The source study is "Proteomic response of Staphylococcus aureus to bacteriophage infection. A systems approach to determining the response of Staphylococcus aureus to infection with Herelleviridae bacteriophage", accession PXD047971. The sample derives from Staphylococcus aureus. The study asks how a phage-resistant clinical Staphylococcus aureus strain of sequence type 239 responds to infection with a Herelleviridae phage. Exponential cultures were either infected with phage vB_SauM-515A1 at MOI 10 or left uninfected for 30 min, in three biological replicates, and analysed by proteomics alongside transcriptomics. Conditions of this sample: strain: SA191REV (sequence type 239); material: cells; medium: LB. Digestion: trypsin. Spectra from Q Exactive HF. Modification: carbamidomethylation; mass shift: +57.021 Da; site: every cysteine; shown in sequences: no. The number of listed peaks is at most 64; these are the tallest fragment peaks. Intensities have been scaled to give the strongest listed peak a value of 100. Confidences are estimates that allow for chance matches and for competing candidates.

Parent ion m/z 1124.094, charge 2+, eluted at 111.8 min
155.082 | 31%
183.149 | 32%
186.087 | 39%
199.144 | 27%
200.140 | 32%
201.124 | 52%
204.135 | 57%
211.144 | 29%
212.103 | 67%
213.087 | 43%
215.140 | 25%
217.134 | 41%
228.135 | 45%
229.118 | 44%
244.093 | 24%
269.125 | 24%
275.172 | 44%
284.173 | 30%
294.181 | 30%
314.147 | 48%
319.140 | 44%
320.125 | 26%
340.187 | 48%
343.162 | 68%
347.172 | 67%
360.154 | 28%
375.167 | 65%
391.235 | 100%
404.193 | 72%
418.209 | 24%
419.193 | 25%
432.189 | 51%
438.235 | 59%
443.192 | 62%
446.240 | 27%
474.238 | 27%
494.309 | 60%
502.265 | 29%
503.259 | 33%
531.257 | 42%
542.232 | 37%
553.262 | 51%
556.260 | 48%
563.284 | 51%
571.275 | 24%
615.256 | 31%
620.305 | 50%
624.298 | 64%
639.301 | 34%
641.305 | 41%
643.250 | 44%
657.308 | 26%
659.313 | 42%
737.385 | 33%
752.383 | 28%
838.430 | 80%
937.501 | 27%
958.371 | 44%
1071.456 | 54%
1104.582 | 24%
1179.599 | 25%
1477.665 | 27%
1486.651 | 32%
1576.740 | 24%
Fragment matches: 284.173 = y2+ +HK | 494.309 = y4+ +PI | 1104.582 = y9+ | 319.140 = b3+ +GFN | 418.209 = b4+ +V
Suggested sequence: GFNVQIEELIGDFYKPIHK
Posterior probability: 90%
Not ruled out: none
PTMs: none
Chemical formula: C106H159N25O29
Calculated monoisotopic mass: 2246.1736 Da
Matched intensity: 7%
Neutral mass: 2246.173 Da
Order not fixed by the main ion series: G1-N3, Q5-I10, G11-K15, P16-I17, H18-K19
Probably mixed in: GQQINEGDFAPDFTVLDNDLNQVTLADYAGK (3+), giving 186.087 = b2+ | 204.135 = y2+ | 275.172 = y3+ | 314.147 = b3+ | 438.235 = y4+ | 553.262 = y5+ | 624.298 = y6+ | 737.385 = y7+ | 838.430 = y8+ | 937.501 = y9+ | 1179.599 = y11+